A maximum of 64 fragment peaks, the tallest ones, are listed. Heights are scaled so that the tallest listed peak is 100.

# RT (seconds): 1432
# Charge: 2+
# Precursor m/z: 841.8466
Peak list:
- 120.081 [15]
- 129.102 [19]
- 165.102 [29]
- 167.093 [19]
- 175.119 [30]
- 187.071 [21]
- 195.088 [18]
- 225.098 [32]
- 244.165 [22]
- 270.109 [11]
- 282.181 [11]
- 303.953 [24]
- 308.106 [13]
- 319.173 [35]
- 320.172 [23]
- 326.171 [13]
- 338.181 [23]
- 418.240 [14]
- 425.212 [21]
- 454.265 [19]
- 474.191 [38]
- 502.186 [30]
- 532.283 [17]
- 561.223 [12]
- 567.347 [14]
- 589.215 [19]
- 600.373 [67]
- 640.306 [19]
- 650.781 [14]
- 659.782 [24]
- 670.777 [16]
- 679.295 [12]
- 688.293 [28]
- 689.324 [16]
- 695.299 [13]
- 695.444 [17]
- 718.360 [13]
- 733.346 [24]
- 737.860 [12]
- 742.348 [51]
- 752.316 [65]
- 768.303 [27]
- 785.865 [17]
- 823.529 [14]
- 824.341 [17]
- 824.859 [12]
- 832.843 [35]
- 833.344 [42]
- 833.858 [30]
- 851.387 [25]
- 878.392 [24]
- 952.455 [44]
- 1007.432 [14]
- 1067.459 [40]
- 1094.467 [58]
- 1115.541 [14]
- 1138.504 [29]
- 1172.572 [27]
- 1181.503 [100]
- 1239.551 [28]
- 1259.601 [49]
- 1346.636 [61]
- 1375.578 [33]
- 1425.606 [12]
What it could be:
- FC[+57.0215]GHSSEC[+57.0215]WNVGSR 0.99
Modified residues: carbamidomethylation on C2 and carbamidomethylation on C8 | Chemical formula: C69H99N23O23S2 | Matched intensity: 38% | From protein: Heparan sulfate 2-O-sulfotransferase 1 (HS2ST1, Q7LGA3) | Position in protein: 221-234 | Specificity: one end was not made by the enzyme
Fragment matches:
  175.119 y(1)
  319.173 y(3)
  418.240 y(4)
  532.283 y(5)
  718.360 y(6)
  878.392 y(7)
  1007.432 y(8)
  1094.467 y(9)
  1181.503 y(10)
  659.782 y(11)++
  1375.578 y(12)
  688.293 y(12)++
  768.303 y(13)++
  308.106 b(2)
  502.186 b(4)
  589.215 b(5)
  650.781 y(11)-H2O++
  679.295 y(12)-H2O++
  474.191 a(4)
  561.223 a(5)
  832.843 prec-H2O++
  120.081 imm F
  833.344 prec-H2O++ M+1

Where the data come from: Sampled organism(s): Homo sapiens. The sample: run type: blank. The protein sample was treated with trypsin for digestion. Acquired on Q Exactive HF with HCD.